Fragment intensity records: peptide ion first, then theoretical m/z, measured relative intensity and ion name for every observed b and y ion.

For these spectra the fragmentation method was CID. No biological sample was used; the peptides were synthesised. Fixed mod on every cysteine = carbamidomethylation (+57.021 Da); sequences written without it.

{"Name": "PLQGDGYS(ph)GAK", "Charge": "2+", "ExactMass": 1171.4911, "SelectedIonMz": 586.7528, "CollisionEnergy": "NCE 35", "mzs": [211.14, 275.17, 339.20, 481.68, 511.25, 538.23, 568.27, 662.25, 777.28, 834.30], "intensities": [3, 1, 2, 1, 3, 100, 3, 3, 1, 3], "label": ["b2", "y3", "b3", "y9 2+", "b5", "y10 2+", "b6", "y6", "y7", "y8"]}

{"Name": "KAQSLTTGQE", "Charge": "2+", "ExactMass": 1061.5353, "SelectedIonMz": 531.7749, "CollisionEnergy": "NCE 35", "mzs": [200.14, 276.12, 315.18, 328.20, 333.14, 394.22, 415.23, 434.19, 458.25, 629.36, 648.32, 730.41, 735.35, 787.43, 863.41, 915.49], "intensities": [6, 11, 3, 35, 23, 3, 14, 64, 60, 80, 12, 54, 37, 26, 6, 100], "label": ["b2", "y2", "b6 2+", "b3", "y3", "b8 2+", "b4", "y4", "b9 2+", "b6", "y6", "b7", "y7", "b8", "y8", "b9"]}

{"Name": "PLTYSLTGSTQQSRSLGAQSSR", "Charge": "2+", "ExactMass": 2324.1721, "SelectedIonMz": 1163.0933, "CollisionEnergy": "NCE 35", "mzs": [475.26, 477.24, 548.28, 562.29, 588.81, 605.30, 652.84, 675.37, 703.36, 718.38, 746.88, 775.39, 776.42, 804.40, 805.42, 825.91, 860.95, 882.45, 920.47, 924.98, 925.97, 961.52, 989.01, 1007.50, 1021.52, 1032.52, 1048.55, 1058.02, 1076.04, 1114.57, 1149.58, 1176.61, 1277.64, 1304.67, 1405.71, 1492.75, 1520.77, 1549.77, 1607.80, 1650.82, 1720.89, 1777.91, 1848.95, 1977.00], "intensities": [8, 12, 12, 8, 12, 48, 4, 8, 8, 32, 12, 28, 12, 4, 100, 16, 4, 24, 12, 4, 36, 8, 24, 40, 4, 20, 20, 40, 8, 32, 12, 8, 8, 8, 8, 12, 52, 4, 20, 8, 32, 12, 12, 8], "label": ["b4", "y4", "y5", "b5", "y11 2+", "y6", "y12 2+", "b6", "y13 2+", "y7", "y14 2+", "y15 2+", "b7", "b15 2+", "y8", "y16 2+", "b16 2+", "y17 2+", "b9", "b18 2+", "y18 2+", "y9", "b19 2+", "y19 2+", "b10", "b20 2+", "y10", "y20 2+", "b21 2+", "y21 2+", "b11", "y11", "b12", "y12", "y13", "y14", "b14", "y15", "b15", "y16", "b16", "b17", "b18", "b19"]}

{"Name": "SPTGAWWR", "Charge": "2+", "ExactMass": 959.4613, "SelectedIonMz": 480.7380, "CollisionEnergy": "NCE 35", "mzs": [175.12, 185.09, 286.14, 338.17, 343.16, 361.20, 388.70, 414.20, 437.22, 547.28, 600.28, 618.31, 675.34, 776.38, 786.36, 873.44], "intensities": [15, 29, 9, 3, 12, 26, 74, 26, 100, 85, 15, 38, 94, 88, 18, 9], "label": ["y1", "b2", "b3", "y5 2+", "b4", "y2", "y6 2+", "b5", "y7 2+", "y3", "b6", "y4", "y5", "y6", "b7", "y7"]}

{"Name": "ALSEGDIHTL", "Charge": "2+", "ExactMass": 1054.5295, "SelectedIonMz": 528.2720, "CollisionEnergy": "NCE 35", "mzs": [185.13, 233.15, 272.16, 370.21, 401.20, 436.21, 458.22, 462.72, 483.29, 492.75, 573.25, 598.32, 655.34, 686.34, 784.38, 823.39, 871.42, 924.44], "intensities": [23, 5, 8, 17, 8, 55, 2, 30, 12, 7, 6, 6, 38, 10, 17, 7, 100, 4], "label": ["b2", "y2", "b3", "y3", "b4", "y8 2+", "b5", "b9 2+", "y4", "y9 2+", "b6", "y5", "y6", "b7", "y7", "b8", "y8", "b9"]}

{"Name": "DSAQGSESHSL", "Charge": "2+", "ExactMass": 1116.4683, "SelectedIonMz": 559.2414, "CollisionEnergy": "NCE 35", "mzs": [203.07, 219.13, 274.10, 356.19, 402.16, 422.69, 443.22, 450.18, 458.21, 459.18, 493.69, 501.73, 546.22, 572.27, 659.30, 675.26, 716.32, 762.29, 844.38, 899.35, 915.42, 986.38], "intensities": [5, 4, 10, 9, 23, 20, 19, 4, 42, 10, 8, 3, 6, 14, 22, 8, 100, 3, 21, 6, 7, 2], "label": ["b2", "y2", "b3", "y3", "b4", "y8 2+", "y4", "b9 2+", "y9 2+", "b5", "b10 2+", "y10 2+", "b6", "y5", "y6", "b7", "y7", "b8", "y8", "b9", "y9", "b10"]}